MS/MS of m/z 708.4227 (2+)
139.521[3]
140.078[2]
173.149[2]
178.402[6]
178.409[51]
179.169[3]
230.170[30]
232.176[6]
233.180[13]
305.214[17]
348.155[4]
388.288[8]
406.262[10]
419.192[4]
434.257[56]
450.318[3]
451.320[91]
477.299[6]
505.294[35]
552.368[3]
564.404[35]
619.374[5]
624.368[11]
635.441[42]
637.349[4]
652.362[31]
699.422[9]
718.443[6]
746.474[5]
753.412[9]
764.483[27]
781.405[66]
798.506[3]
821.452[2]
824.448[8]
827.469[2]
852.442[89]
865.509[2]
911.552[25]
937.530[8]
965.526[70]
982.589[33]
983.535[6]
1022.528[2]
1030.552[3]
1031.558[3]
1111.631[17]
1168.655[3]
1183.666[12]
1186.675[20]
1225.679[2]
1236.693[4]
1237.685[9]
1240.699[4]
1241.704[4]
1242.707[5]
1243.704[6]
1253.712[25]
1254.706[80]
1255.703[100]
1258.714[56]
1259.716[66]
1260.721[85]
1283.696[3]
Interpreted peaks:
y1	451.320
y2	564.404
y3	635.441
y4	764.483
y5	911.552
y6	982.589
b1	434.257
b2	505.294
b3	652.362
b4	781.405
b5	852.442
b6	965.526
y4-H2O	746.474
a1	406.262
a2	477.299
a3	624.368
a4	753.412
a5	824.448
a6	937.530
precursor-H2O++	699.422
int. AFE	348.155
int. AFEA	419.192
intact tag	305.214
ID: (tmtpro)-EAFEAIK(tmtpro), 50%; or (tmtpro)-EAFEALK(tmtpro), 50%
Precursor neutral mass: 1414.831 Da

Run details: The sample is from Homo sapiens. Enzyme used for proteolysis: trypsin. Acquisition: HCD on Orbitrap Fusion Lumos.